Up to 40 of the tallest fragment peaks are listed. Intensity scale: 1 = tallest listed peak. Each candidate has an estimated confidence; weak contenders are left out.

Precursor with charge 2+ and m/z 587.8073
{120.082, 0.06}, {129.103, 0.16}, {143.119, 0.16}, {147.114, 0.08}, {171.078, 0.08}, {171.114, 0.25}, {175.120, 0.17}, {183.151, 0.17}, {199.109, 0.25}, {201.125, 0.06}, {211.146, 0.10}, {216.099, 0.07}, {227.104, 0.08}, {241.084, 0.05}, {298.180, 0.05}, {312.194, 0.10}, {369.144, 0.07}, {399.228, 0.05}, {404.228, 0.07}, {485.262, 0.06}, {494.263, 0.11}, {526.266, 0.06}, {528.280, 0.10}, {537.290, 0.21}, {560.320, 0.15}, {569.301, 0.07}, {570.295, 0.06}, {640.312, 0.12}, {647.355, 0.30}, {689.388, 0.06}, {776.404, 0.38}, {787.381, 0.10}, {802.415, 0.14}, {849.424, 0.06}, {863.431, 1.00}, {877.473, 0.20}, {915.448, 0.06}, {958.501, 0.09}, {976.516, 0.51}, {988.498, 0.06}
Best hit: TPLSESGVTQR (high, 99%)
Mods: none | Elemental formula: C48H83N15O19 | Calculated mass: 1173.5990 Da | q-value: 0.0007
Fragment ions: y1 = 175.12 | y3 = 404.23 | y5 = 560.32 | y6 = 647.36 | y7 = 776.40 | y8 = 863.43 | y9 = 976.52 | y10^2+ = 537.29 | b2 = 199.11 | b3 = 312.19 | b4 = 399.23 | y9-H2O = 958.50 | y10-H2O^2+ = 528.28 | a2 = 171.11 | internal PL-CO = 183.15 | internal LS = 201.13 | internal PL = 211.15 | internal PLS = 298.18

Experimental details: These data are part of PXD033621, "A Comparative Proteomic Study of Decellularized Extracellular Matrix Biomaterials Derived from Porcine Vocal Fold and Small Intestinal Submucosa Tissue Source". Sample origin: Sus scrofa. Sample details: material: small intestinal submucosa; treatment: decellularized (commercial). enzyme=trypsin. Data acquired on Orbitrap Fusion.